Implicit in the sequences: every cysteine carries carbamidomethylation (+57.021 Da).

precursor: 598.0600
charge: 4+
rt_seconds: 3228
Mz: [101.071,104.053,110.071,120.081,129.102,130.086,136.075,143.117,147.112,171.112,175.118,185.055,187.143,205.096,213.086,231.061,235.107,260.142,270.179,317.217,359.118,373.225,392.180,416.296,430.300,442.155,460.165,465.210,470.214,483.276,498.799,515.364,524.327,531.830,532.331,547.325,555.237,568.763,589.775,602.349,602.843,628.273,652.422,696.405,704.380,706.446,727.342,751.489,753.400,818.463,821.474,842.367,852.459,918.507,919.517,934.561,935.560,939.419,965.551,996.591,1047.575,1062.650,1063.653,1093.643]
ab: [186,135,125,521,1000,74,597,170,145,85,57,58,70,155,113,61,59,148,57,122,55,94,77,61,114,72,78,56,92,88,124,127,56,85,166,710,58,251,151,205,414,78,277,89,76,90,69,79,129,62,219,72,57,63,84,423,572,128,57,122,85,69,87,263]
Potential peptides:
- DDQTLDFYGIQPGSTVHVLRK [high, 99%]
Molecular formula: C106H165N29O34
Error: +1.5 ppm
Bond coverage: 11 of 20
Protein: Ubiquitin-like protein 7 (UBL7, Q96S82)
Location: 72-92
Observed mass: 2388.211 Da
Order not fixed by the main ion series: L5-Y8, G9-Q11, G13-T15, L19-R20
Fragment matches:
101.071	immonium Q
110.071	immonium H
120.081	immonium F
129.102	y1-H2O
130.086	y1-NH3
136.075	immonium Y
143.117	internal-GI-CO
147.112	y1
171.112	internal-GI
231.061	b2
359.118	b3
416.296	y3
442.155	b4-H2O
460.165	b4
498.799	y9²⁺
515.364	y4
547.325	y10²⁺
555.237	b5-H2O
602.349	y11-H2O²⁺
602.843	y11-NH3²⁺
652.422	y5
696.405	y13²⁺
751.489	y6
996.591	y9
1093.643	y10

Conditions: Species sampled: Homo sapiens. Experimental condition: strain: HEK293; material: cells; extract: total proteome; method: SILAC labelling; fraction: 12. Enzymatic digestion was performed using trypsin. These are HCD spectra.